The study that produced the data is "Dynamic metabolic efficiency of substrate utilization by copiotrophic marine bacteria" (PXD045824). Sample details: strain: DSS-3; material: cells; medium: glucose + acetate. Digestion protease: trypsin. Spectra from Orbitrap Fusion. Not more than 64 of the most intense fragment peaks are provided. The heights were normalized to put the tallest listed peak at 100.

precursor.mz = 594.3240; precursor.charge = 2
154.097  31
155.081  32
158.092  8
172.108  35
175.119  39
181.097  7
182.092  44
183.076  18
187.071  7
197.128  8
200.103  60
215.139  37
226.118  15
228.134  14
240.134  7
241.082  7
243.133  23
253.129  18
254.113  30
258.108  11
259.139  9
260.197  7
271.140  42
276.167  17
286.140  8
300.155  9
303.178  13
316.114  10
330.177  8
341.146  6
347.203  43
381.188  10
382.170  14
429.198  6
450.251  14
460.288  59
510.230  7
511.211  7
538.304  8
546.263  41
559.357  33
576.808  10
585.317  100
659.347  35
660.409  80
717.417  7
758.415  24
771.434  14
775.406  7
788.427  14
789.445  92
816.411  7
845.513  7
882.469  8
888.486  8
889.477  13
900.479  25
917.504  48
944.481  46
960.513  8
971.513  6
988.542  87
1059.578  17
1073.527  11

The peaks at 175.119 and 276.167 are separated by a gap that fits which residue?
The gap comes to 101.048. The residue that fits is threonine (T), residue mass 101.048.

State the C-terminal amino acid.
Arginine (R)

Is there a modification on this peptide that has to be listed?
Nope.

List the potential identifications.
* QAAQETVLATR (confidence 99%)

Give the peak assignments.
585.317: p-H2O++; 789.445: y7; 988.542: y9; 660.409: y6; 200.103: b2; 460.288: y4; 917.504: y8; 182.092: b2-H2O; 347.203: y3; 271.140: b3; 175.119: y1; 172.108: a2; 559.357: y5; 254.113: b3-NH3; 900.479: y8-NH3; 253.129: b3-H2O; 183.076: b2-NH3; 1059.578: y10; 276.167: y2; 382.170: b4-NH3; 450.251: y8-H2O++; 771.434: y7-H2O; 258.108: int. QE; 381.188: b4-H2O; 259.139: y2-NH3; 158.092: y1-NH3; 330.177: y3-NH3; 511.211: b5-NH3; 510.230: b5-H2O; 971.513: y9-NH3

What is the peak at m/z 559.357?
The ion y5 gives the peak at m/z 559.357; it corresponds to the last 5 residues (VLATR), charge 1+.

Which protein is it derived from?
Type I secretion outer membrane protein, TolC family (SPO1240, Q5LU19, Ruegeria pomeroyi), residues 121 to 131.

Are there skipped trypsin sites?
No, none.

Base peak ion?
m/z 585.317 corresponds to p-H2O++, i.e. the whole peptide after loss of water.